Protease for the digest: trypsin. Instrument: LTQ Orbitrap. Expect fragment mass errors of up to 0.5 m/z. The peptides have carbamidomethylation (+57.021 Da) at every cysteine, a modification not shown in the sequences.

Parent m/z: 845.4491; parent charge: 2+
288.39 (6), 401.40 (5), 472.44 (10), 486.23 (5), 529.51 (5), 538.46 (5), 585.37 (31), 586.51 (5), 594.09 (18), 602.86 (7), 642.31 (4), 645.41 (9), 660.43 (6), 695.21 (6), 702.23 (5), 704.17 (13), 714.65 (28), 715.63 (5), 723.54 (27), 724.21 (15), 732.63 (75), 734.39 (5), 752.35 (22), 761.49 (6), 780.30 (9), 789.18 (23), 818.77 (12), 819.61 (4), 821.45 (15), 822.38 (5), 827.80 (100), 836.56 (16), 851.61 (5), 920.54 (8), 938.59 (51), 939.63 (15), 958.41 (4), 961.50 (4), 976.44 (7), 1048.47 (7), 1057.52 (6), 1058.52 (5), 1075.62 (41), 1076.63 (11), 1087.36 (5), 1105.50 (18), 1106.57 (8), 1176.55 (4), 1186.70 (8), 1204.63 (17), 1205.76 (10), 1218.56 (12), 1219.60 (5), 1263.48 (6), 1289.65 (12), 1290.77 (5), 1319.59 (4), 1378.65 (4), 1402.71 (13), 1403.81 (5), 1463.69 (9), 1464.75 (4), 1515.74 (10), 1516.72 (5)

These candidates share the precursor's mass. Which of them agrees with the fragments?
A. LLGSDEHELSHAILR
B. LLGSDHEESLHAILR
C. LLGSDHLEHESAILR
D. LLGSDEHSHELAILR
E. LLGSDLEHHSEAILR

D; LLGSDEHSHELAILR. Ion types: b and y; matched: 22 for A, 20 for B, 18 for C, 27 for D and 18 for E.

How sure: very high
Marked peaks:
ion	m/z
y13(2+)	732.63
y8	938.59
y9	1075.62
y5	585.37
y6	714.65
y13-H2O(2+)	723.54
y14(2+)	789.18
b7	752.35
b10	1105.50
y10	1204.63
precursor-H2O(2+)	836.56
y8 M+1	939.63
b8-H2O	821.45
b13	1402.71
y12(2+)	704.17
b11	1218.56
b12	1289.65
y9 M+1	1076.63
y4	472.44
b14	1515.74
y10 M+1	1205.76
y13	1463.69
b12(2+)	645.41
y10-H2O	1186.70
y8-H2O	920.54
b10 M+1	1106.57
y10(2+)	602.86
b9	976.44
y11(2+)	660.43
y9-H2O	1057.52
y2	288.39
y7	851.61
y5 M+1	586.51
y6 M+1	715.63
b5	486.23
y3	401.40
b14 M+1	1516.72
b11 M+1	1219.60
y9(2+)	538.46
b7-H2O	734.39
b12 M+1	1290.77
b13 M+1	1403.81
y13 M+1	1464.75
b9-H2O	958.41
y11	1319.59